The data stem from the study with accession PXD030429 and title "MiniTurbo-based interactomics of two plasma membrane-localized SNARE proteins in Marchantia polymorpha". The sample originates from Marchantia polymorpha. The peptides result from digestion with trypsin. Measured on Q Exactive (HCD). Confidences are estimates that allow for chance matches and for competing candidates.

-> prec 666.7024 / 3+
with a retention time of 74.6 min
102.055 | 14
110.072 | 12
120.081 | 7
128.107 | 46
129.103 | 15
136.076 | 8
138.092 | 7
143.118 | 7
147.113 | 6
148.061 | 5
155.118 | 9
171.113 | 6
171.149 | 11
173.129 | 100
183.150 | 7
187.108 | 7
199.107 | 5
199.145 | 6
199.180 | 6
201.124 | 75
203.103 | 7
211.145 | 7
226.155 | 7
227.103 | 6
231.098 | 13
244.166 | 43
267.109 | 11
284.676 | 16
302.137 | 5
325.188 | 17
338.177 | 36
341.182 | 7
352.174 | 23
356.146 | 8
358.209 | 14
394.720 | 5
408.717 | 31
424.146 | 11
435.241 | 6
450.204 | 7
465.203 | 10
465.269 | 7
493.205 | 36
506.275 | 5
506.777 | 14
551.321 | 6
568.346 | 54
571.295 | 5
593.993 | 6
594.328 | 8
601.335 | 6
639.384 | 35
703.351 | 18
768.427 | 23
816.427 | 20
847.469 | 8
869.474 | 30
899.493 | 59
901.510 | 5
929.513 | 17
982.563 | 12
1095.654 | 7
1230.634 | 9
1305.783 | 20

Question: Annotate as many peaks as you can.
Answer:
imm(E) 102.055
imm(H) 110.072
y1-18 129.103
y1 147.113
int(TP-28) 171.113
a2 173.129
int(PI-28) 183.150
int(TP) 199.107
b2 201.124
int(TE-28) 203.103
int(PI) 211.145
y2-18 226.155
int(PE) 227.103
int(TE) 231.098
y2 244.166
int(EH) 267.109
y5^2 284.676
int(TEA) 302.137
int(PLN) 325.188
y3-17 341.182
int(PEE) 356.146
y3 358.209
y8^2 435.241
int(PEEH) 493.205
y5-17 551.321
y5 568.346
y6 639.384
y7 768.427
y8 869.474
y16^2 899.493
y9 982.563
y12 1305.783

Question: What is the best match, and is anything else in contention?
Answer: VTPEEHPILLTEAPLNPK [confident]

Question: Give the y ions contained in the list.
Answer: y1, y2, y3, y5, y6, y7, y8, y9, y12 and y16.

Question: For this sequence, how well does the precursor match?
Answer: The computed m/z is 666.7017; the error is therefore +1.0 ppm.